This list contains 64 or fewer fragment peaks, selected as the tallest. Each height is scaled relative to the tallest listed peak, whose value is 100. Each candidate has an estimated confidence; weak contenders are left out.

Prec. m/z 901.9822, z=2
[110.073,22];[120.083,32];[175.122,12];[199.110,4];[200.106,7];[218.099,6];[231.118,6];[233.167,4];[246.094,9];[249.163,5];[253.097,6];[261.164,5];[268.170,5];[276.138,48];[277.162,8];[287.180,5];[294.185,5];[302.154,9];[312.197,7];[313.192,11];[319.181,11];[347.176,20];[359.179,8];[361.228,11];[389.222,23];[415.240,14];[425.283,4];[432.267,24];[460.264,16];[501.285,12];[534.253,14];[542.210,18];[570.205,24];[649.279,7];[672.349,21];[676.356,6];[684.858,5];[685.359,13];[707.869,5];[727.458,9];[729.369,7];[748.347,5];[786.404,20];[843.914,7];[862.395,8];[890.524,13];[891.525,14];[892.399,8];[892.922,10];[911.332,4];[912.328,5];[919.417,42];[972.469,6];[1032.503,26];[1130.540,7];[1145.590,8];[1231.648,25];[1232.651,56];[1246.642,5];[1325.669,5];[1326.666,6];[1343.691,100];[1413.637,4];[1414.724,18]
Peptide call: GAFLAPTLLGNVDNNMR (0.99)
Molecular formula: C78H127N23O24S; Mass error: +19.6 ppm; Cleavages seen: 12 of 16; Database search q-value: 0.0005; From protein: Putative aldehyde dehydrogenase AldA (BTBSAS_90104, A0A1D2JTI4); Protein positions: 366-382; Residues whose order the peaks leave open: G1-F3, N14-M16
Identified fragments: 120.083 imm F | 175.122 y1 | 199.110 int(PT) | 233.167 int(FL-CO) | 261.164 int(FL) | 276.138 b3 | 294.185 int(PTL-H2O) | 312.197 int(PTL) | 361.228 a4 | 389.222 b4 | 425.283 int(PTLL) | 432.267 a5 | 460.264 b5 | 534.253 y4 | 649.279 y5 | 672.349 y12^2 | 707.869 y13^2 | 748.347 y6 | 862.395 y7 | 919.417 y8 | 1032.503 y9 | 1145.590 y10 | 1246.642 y11 | 1325.669 y12-H2O | 1326.666 y12-NH3 | 1343.691 y12 | 1414.724 y13
Another precursor seems to contribute: NMITGAAQMDGGILVVSAADGPMPQTR [z=3] - 246.094 b2 | 359.179 b3 | 501.285 y4 | 786.404 y7 | 972.469 y9 | 1130.540 y11

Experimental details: Sample conditions: material: bacterial cells; medium: meat simulation medium; time: exponential growth phase. Digestion protease: trypsin. Note that the data were acquired on Q Exactive HF-X with HCD fragmentation.